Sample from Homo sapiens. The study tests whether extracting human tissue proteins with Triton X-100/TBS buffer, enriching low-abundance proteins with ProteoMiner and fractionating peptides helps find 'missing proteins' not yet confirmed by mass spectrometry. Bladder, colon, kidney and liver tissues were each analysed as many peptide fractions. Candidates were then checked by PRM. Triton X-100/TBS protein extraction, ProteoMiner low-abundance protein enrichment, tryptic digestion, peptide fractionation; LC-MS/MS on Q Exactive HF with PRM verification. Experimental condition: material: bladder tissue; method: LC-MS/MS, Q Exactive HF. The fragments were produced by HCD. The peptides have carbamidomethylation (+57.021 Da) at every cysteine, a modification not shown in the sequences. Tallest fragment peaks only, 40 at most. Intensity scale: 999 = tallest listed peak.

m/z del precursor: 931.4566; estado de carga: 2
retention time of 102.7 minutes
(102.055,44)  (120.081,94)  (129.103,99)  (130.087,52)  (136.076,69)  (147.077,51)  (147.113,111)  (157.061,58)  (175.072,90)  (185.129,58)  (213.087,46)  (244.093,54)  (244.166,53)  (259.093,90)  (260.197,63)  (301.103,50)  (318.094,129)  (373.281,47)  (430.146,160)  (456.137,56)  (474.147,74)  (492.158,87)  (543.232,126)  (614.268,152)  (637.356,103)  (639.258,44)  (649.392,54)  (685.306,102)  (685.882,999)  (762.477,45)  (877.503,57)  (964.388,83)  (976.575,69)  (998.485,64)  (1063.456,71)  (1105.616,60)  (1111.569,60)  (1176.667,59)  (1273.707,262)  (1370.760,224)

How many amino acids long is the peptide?
17 amino acid residues.

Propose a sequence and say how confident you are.
1. SSSDDPPAEVDIFELLK | 0.99

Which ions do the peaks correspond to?
147.11 y1
260.20 y2
373.28 y3
649.39 y5
762.48 y6
877.50 y7
976.58 y8
1105.62 y9
1273.71 y11
637.36 y11 2+
1370.76 y12
685.88 y12 2+
175.07 b2
492.16 b5
129.10 y1-H2O
130.09 y1-NH3
157.06 b2-H2O
244.09 b3-H2O
474.15 b5-H2O
147.08 a2
213.09 int. DP
318.09 int. SDD
102.06 imm(E)
120.08 imm(F)

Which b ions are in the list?
b2 and b5.

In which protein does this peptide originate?
TBC1 domain family member 9B (TBC1D9B, Q66K14), residues 752 to 768.

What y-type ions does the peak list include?
y1, y2, y3, y5, y6, y7, y8, y9, y11 and y12.